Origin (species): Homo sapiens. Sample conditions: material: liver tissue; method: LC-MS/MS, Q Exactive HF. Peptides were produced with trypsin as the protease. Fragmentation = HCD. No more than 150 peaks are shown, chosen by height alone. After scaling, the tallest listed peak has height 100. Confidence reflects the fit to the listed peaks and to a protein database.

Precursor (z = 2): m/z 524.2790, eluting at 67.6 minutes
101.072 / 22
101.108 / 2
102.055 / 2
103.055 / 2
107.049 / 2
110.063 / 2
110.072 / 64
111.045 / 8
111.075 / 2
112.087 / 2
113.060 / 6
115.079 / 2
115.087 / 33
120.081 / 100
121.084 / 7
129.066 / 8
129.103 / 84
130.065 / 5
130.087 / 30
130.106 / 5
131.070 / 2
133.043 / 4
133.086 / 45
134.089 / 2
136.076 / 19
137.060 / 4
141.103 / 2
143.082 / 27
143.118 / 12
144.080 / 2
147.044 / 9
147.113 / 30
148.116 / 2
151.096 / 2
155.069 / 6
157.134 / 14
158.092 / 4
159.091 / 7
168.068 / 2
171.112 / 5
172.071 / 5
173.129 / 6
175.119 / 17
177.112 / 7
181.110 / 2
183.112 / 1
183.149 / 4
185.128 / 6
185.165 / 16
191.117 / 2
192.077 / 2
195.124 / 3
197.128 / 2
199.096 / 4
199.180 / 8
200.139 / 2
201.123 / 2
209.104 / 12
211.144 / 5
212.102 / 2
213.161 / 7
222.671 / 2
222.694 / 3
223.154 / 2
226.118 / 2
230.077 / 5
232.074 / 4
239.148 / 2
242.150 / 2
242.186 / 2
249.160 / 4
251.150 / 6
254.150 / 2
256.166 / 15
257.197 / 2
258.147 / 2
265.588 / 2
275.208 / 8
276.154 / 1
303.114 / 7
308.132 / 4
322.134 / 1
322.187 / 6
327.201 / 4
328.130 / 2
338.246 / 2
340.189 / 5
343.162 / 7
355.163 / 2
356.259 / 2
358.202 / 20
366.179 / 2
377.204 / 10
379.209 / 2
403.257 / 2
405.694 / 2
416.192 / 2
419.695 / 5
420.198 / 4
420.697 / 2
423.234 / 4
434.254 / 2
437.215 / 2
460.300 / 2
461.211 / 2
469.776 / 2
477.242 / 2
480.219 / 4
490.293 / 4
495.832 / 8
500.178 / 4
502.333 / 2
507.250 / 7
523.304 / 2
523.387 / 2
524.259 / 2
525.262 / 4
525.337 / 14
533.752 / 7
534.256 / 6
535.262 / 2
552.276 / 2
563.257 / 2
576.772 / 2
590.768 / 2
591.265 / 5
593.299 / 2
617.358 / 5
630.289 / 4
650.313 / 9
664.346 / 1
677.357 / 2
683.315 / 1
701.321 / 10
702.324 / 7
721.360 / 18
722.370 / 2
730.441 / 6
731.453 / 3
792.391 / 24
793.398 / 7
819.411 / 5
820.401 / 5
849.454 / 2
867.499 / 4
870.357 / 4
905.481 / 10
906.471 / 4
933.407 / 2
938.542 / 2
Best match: [+43.0058]-VLAAC[+57.0215]LTEK (near certain)
Formula: C44H78N12O15S | Cleavages seen: 8 of 8 | Neutral mass: 1046.543 Da | Residues whose order the peaks leave open: none
Peak labels: 101.108 imm K, 102.055 imm E, 115.087 a1, 129.103 y1-H2O, 130.087 y1-NH3, 130.106 y1-H2O M+1, 133.043 imm C(cam), 143.082 b1, 147.113 y1, 148.116 y1 M+1, 256.166 b2, 258.147 y2-H2O, 276.154 y2, 303.114 int(AAC[+57.0215]), 327.201 b3, 377.204 y3, 490.293 y4, 650.313 y5, 721.360 y6, 722.370 y6 M+1, 792.391 y7, 793.398 y7 M+1, 905.481 y8